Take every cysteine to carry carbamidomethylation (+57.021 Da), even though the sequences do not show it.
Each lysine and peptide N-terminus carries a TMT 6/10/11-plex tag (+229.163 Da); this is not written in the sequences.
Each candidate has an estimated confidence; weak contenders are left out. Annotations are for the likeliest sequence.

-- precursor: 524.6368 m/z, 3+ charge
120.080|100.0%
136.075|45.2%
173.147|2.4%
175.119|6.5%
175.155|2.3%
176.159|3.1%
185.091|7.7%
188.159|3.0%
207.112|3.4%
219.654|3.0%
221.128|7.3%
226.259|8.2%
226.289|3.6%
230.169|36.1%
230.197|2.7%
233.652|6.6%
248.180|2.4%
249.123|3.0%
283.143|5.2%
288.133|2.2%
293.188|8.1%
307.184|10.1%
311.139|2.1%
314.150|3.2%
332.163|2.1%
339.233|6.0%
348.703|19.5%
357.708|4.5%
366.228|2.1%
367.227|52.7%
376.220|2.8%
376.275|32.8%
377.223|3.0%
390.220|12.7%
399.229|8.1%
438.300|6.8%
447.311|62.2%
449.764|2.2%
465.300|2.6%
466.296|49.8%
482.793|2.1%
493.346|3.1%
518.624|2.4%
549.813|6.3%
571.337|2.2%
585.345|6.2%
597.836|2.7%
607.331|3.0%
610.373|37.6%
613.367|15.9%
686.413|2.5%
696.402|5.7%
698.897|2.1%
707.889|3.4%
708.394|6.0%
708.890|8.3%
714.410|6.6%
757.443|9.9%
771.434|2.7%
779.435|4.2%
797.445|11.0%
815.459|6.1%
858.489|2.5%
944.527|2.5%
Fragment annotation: {"y1 +K": 376.275, "y2 +A": 447.311, "y3 +Y": 610.373, "y4 +F": 757.443, "y5 +T": 858.489, "b1 +H": 367.227, "b2 +V": 466.296, "b2++": 233.652, "b3 +F": 613.367, "b3++": 307.184, "b4 +T": 714.410, "b4++": 357.708, "b5 +T": 815.459, "b4-H2O": 696.402, "b4-H2O++": 348.703, "b5-H2O": 797.445, "b5-H2O++": 399.229, "a1": 339.233, "a2": 438.300, "a4": 686.413, "internal FT-CO": 221.128, "internal FT": 249.123, "internal FY-CO": 283.143, "internal FY": 311.139, "immonium F": 120.080, "immonium Y": 136.075, "whole tag": 230.169}
ID: HVFTTFYAK
Confidence: 99%
Modifications: only the fixed ones; Formula: C71[13C]8H116N14[15N]2O17; Theoretical neutral mass: 1570.8913 Da; Error: -1.8 ppm; Protein match: Transmembrane protein 70, mitochondrial (TMEM70, Q9BUB7); Location: 207-215; Observed mass: 1570.889 Da

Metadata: The sample analysed here came from Homo sapiens. Sample conditions: strain: SaOS-2; material: osteosarcoma cells; tmt mix: MST4 overexpression and empty vector control, three replicates each. The sample was digested using trypsin. Peptides were fragmented with HCD and the spectra were recorded on Orbitrap Fusion.